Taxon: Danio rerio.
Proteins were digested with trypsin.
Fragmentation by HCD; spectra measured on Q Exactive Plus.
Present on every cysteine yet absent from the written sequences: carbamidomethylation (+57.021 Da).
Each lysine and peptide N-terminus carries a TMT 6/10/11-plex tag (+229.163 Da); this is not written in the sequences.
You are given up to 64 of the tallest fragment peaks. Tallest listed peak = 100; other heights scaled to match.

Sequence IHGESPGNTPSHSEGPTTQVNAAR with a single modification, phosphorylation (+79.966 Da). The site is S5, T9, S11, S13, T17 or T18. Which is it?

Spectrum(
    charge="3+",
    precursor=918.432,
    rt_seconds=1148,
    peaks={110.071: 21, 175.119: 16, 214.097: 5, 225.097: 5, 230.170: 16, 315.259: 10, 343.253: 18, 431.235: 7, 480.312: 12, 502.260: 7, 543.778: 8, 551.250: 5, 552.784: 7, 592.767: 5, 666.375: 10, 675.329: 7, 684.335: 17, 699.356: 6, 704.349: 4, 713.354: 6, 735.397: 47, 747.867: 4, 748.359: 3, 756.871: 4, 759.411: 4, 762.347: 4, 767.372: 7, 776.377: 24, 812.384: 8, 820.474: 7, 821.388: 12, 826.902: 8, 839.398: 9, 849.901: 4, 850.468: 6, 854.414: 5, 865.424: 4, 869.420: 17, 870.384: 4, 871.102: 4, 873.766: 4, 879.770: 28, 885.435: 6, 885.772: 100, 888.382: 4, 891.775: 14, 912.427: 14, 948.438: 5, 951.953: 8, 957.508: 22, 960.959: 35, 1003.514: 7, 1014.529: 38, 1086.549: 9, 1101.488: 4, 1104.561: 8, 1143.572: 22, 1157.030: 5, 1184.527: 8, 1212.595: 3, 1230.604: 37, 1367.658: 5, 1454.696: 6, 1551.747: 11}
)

Localization to S5 is in line with b8^2 at 551.250, y16^2 at 826.902 and y19^2 at 960.959; localization to T9 is not. y15^2 at 776.377, y19^2 at 960.959 and y15 at 1551.747 can be explained by S5 but not by S11. Localization to S5 is in line with y15^2 at 776.377, y19^2 at 960.959 and y12 at 1230.604; localization to S13 is not. With the modification at S5, the peptide reads IHGES(ph)PGNTPSHSEGPTTQVNAAR.

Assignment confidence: secure
Explained peaks: 110.071 (immonium H), 175.119 (y1), 225.097 (internal SH), 230.170 (intact tag), 315.259 (a1), 343.253 (b1), 431.235 (y4), 480.312 (b2), 502.260 (b8-H3PO4^2), 551.250 (b8^2), 552.784 (b9-H3PO4^2), 592.767 (b9-H2O^2), 666.375 (b4), 675.329 (y13-H2O^2), 684.335 (y13^2), 713.354 (b12-H3PO4^2), 735.397 (b5-H3PO4), 756.871 (b13-H3PO4^2), 759.411 (y7), 762.347 (b12^2), 767.372 (y15-H2O^2), 776.377 (y15^2), 821.388 (b14-H3PO4^2), 826.902 (y16^2), 849.901 (b15-H3PO4^2), 870.384 (b14^2), 885.772 (precursor-H3PO4^3), 912.427 (y18^2), 951.953 (y19-H2O^2), 957.508 (y9), 960.959 (y19^2), 1003.514 (b8-H3PO4), 1014.529 (y10), 1101.488 (b8), 1104.561 (b9-H3PO4), 1143.572 (y11), 1157.030 (y23-H3PO4^2), 1184.527 (b9-H2O), 1212.595 (y12-H2O), 1230.604 (y12), 1367.658 (y13), 1454.696 (y14), 1551.747 (y15)